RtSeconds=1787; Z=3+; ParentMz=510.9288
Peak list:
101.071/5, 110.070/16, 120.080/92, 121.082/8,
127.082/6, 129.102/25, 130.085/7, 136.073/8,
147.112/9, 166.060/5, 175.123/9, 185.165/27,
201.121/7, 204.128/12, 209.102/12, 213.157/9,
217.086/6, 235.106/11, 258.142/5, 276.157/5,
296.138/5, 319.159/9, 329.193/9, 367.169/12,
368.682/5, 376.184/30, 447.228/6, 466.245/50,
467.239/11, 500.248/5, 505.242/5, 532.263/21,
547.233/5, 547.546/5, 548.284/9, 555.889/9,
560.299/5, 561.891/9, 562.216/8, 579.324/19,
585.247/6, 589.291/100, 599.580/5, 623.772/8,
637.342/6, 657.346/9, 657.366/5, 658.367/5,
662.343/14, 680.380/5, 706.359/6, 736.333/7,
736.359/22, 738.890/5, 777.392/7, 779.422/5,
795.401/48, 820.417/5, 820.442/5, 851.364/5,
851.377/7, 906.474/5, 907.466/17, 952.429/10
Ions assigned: 589.291 -> y7; 120.080 -> imm(F); 466.245 -> b5; 795.401 -> b8; 376.184 -> y4; 185.165 -> int. VL-CO; 129.102 -> y1-H2O; 736.359 -> y8; 532.263 -> y6; 579.324 -> b6; 110.070 -> imm(H); 209.102 -> b2; 367.169 -> b4; 952.429 -> y10; 147.112 -> y1; 213.157 -> int. VL; 319.159 -> y3; 130.085 -> y1-NH3; 777.392 -> b8-H2O; 851.377 -> y9; 258.142 -> int. SAV; 296.138 -> b3; 368.682 -> y8++; 500.248 -> b10++; 505.242 -> prec-NH3+++; 680.380 -> b7
Proposed peptide: AHSAVLTDFGGVGDGK
Confidence in the match: firm, 99%
Also possible: n/a
Modified residues: none
Elemental formula: C66H103N19O23
Monoisotopic mass: 1529.7474 Da
Precursor error: +11.2 ppm
Matched intensity: 67%
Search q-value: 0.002
From protein: Mechanosensitive ion channel MscS domain-containing protein (A0A803NXE0)
Protein's organism: Cannabis sativa
Order not fixed by the main ion series: A1-H2, G11-V12, D14-G15

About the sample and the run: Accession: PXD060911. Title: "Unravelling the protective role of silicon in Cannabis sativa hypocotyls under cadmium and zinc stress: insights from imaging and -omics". Sample species: Cannabis sativa. Recorded for this sample: material: hypocotyl; treatment: control. The digesting enzyme was trypsin. The mass spectrometer used was TripleTOF 6600, with CID as the fragmentation method.